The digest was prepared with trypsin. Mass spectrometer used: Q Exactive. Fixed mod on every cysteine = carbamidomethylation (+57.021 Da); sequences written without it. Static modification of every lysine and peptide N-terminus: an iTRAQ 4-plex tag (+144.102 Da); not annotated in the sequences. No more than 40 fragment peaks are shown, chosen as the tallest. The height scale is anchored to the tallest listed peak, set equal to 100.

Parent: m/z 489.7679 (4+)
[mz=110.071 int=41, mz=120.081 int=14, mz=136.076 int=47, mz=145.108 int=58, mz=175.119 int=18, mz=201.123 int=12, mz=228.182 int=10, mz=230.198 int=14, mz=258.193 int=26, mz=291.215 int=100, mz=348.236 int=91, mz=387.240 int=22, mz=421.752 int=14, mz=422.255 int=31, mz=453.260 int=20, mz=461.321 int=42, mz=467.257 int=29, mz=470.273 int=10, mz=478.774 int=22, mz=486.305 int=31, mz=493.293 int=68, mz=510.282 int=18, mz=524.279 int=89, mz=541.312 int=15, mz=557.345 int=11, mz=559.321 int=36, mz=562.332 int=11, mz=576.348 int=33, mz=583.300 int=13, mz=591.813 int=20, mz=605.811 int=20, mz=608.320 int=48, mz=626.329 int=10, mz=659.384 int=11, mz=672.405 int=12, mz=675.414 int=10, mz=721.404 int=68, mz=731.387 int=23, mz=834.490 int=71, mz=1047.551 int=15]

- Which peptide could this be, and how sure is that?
    KLENCNYAVDLGK 99%

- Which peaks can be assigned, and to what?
  136.076 Imm-Y; 145.108 intact tag; 291.215 y(1); 348.236 y(2); 387.240 b(4)²⁺; 461.321 y(3); 467.257 b(5)²⁺; 524.279 b(6)²⁺; 559.321 y(4)-NH3; 576.348 y(4); 605.811 b(7)²⁺; 675.414 y(5); 1047.551 b(6)

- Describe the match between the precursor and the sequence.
  Calc. m/z 489.7701, error -4.4 ppm.

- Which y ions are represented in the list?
  y1, y2, y3, y4 and y5.

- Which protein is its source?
  Plastin-2 (Lcp1, Q61233), residues 456 to 468.

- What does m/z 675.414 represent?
  Assignment for m/z 675.414: y(5), i.e. the last 5 residues (VDLGK), charge 1+.